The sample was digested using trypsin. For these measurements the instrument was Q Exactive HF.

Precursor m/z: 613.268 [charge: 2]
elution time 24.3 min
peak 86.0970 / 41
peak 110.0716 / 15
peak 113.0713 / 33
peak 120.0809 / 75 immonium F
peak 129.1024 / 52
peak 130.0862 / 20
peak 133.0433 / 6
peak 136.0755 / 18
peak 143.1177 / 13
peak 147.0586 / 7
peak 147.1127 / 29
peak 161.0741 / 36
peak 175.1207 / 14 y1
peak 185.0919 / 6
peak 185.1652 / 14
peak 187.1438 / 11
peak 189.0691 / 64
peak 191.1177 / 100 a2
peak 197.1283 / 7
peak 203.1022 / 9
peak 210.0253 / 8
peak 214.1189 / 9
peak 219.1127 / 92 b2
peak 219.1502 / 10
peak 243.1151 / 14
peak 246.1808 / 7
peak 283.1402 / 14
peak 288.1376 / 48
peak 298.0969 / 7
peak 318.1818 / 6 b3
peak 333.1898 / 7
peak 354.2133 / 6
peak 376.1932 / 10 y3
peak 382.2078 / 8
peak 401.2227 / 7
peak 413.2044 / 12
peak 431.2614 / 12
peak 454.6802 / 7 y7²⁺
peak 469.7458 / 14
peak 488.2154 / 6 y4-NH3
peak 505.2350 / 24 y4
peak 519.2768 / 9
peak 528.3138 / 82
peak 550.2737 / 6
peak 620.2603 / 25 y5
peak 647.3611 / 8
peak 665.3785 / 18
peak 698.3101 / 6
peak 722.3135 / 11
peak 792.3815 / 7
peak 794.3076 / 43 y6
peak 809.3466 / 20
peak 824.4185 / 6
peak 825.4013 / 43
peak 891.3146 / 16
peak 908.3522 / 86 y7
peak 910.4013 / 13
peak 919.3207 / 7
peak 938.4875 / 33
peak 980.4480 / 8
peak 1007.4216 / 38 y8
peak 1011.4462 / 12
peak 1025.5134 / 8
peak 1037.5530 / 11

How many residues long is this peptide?
A total of 10 residues.

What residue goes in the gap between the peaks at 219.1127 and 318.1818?
The gap comes to 99.0691. The residue that fits is valine (V), residue mass 99.0684.

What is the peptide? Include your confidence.
AFVNC(+71.04)DENSR (highly likely, 90%)

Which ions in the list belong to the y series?
y1, y3, y4, y5, y6, y7 and y8.

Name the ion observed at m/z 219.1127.
The signal at m/z 219.1127 is annotated b2: the first 2 residues (AF), charge 1+.

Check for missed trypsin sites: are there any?
Missed cleavages: none.